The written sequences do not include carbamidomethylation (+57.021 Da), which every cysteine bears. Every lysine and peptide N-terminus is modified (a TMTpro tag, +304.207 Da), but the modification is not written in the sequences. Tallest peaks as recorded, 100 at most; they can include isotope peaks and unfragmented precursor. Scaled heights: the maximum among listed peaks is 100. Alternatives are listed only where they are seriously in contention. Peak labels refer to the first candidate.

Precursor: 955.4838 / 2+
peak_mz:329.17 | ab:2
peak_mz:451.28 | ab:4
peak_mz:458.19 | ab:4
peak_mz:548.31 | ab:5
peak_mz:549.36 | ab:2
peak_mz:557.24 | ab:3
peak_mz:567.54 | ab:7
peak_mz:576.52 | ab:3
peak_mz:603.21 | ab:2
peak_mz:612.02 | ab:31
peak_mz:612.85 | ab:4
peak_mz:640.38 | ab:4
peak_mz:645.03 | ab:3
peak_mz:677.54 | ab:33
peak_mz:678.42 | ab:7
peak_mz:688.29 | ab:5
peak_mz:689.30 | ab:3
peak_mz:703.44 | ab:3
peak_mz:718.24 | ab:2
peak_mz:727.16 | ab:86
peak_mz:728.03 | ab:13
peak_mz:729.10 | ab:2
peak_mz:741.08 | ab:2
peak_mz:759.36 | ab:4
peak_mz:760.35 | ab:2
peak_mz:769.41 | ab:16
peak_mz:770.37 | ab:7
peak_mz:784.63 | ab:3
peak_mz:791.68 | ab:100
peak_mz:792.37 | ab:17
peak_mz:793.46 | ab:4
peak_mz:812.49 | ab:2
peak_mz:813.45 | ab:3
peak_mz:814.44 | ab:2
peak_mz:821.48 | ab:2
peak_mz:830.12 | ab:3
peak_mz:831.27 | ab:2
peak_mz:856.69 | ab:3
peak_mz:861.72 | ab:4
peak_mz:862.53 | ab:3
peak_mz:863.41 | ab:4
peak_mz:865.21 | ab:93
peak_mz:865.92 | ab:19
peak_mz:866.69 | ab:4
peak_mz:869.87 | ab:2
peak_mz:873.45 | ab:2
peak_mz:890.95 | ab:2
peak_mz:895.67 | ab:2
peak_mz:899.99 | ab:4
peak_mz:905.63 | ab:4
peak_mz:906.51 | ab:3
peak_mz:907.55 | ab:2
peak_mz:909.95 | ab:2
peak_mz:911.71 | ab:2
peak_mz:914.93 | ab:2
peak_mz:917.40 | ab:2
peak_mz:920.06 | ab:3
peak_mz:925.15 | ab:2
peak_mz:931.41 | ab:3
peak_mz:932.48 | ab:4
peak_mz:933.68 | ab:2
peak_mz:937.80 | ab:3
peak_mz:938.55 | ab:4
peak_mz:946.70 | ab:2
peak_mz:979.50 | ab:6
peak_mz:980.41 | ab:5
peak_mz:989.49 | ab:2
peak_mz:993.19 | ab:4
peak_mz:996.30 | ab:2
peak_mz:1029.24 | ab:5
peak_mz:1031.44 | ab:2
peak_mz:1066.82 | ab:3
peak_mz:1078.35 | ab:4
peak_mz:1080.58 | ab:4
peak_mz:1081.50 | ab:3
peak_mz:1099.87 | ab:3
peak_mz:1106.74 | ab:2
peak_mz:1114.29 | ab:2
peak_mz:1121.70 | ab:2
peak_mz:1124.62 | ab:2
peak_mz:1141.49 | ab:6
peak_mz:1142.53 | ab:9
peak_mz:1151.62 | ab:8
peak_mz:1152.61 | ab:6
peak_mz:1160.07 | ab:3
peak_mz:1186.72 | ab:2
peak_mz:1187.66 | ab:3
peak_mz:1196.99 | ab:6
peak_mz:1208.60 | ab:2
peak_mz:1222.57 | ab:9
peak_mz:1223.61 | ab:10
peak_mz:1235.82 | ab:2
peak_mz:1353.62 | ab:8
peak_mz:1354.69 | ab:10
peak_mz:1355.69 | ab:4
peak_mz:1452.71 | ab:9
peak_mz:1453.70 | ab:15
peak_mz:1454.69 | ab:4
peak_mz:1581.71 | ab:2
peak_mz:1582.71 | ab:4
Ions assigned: 769.41 b4, 1222.57 b9, 1452.71 b11, 1353.62 b10, 1151.62 b8, 770.37 b4 iso1, 1141.49 y10, 1152.61 b8 iso1, 979.50 b6, 688.29 y5, 458.19 y3, 759.36 y6, 1080.58 b7, 640.38 b3, 931.41 y8, 557.24 y4, 689.30 y5 iso1, 760.35 y6 iso1, 1581.71 b12, 329.17 y2
Candidates, best first:
1. TYAEPLTAAMVEFY: 0.90
Chemical formula: C83[13C]7H133N15[15N]2O26S
Calculated mass: 1908.9504 Da
Precursor error: +1.4 ppm
Explained intensity: 14%
Backbone bonds with an ion: 9 of 13
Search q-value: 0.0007
Species: Homo sapiens
Observed mass: 1908.953 Da
Peptide ends: one end was not made by the enzyme

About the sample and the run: Origin (species): Homo sapiens. The study tested whether extending the post-mortem interval from 12 to 18 hours changes transcript and protein abundance in human donor retinas. Paired eyes from 7 donors were used: the right eye retina was preserved at 12 hours and the left eye at 18 hours. Proteins were measured by TMTpro 16-plex quantitative proteomics, with all samples in one multiplex split into high-pH fractions. Sample details: material: retina (macular punch inferior to fovea); mixed in multiplex: post-mortem interval 12 h and 18 h, 7 donors; fraction: high pH fraction 24% acetonitrile. Protein digestion was performed with trypsin. Spectra from Orbitrap Eclipse, fragmentation method CID. Fragment tolerance: 0.5 m/z.